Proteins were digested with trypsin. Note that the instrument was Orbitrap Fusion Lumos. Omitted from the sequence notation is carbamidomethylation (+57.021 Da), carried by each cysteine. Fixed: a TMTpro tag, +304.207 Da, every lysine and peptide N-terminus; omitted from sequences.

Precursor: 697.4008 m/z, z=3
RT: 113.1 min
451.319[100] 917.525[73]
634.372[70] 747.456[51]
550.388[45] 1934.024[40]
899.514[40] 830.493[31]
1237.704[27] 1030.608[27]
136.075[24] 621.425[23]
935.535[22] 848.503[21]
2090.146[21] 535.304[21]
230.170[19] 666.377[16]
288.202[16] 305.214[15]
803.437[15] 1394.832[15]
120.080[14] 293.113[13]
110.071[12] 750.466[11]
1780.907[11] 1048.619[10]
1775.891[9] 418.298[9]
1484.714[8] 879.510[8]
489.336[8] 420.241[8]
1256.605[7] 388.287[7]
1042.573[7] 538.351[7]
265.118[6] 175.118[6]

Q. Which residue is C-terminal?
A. Lysine [K].

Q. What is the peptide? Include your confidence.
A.
#1 TEVLTSLYEEAVK	0.99

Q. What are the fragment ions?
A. 136.075 imm(Y); 265.118 internal YE-CO; 293.113 internal YE; 305.214 intact tag; 451.319 y1; 535.304 b2; 550.388 y2; 621.425 y3; 634.372 b3; 747.456 b4; 750.466 y4; 830.493 b5-H2O; 848.503 b5; 879.510 y5; 917.525 b6-H2O; 935.535 b6; 1030.608 b7-H2O; 1042.573 y6; 1048.619 b7

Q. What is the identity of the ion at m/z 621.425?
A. m/z 621.425 is identified as y3, representing the last 3 residues (AVK), charge 1+.